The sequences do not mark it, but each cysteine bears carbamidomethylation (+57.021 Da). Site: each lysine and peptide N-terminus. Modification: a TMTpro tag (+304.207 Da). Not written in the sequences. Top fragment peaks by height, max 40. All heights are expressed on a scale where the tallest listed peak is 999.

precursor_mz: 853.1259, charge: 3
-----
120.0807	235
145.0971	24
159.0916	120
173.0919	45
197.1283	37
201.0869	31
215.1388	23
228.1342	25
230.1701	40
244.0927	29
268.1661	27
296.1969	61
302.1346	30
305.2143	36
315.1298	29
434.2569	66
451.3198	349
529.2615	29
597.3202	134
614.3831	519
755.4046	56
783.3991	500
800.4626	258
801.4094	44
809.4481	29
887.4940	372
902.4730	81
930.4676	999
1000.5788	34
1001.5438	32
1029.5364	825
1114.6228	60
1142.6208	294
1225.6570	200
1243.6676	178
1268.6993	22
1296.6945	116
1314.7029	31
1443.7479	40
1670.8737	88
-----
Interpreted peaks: 120.0807 = imm. F, 145.0971 = int TA-CO, 159.0916 = imm. W, 173.0919 = int TA, 197.1283 = int LT-H2O, 201.0869 = int AE, 215.1388 = int LT, 228.1342 = int NL, 244.0927 = int EN, 302.1346 = int TAE, 305.2143 = cleaved tag, 315.1298 = int AEN, 434.2569 = b1, 451.3198 = y1, 597.3202 = b2, 614.3831 = y2, 755.4046 = a3, 783.3991 = b3, 800.4626 = y3, 887.4940 = y4, 902.4730 = a4, 930.4676 = b4, 1000.5788 = y5, 1001.5438 = a5, 1029.5364 = b5, 1114.6228 = y6, 1142.6208 = b6, 1225.6570 = b7-H2O, 1243.6676 = b7, 1296.6945 = b8-H2O, 1314.7029 = b8, 1443.7479 = b9, 1670.8737 = b11
Call: EYWFVLTAENLSWYK - 0.99
PTMs: only the fixed ones
Chemical formula: C112[13C]14H179N21[15N]4O31
Share of listed intensity explained: 96%
Backbone bonds with an ion: 14 of 14
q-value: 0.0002
Organism: Rattus norvegicus
Precursor neutral mass: 2556.356 Da
Order not shown by the fragments: none

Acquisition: The biological source of the sample is Rattus norvegicus. Recorded for this sample: material: hippocampus; time: young adult (8 weeks old at start); tmt mix: ethanol gavage and water gavage rats; fraction: 16. Proteins were digested with trypsin. Spectra were acquired on Q Exactive HF.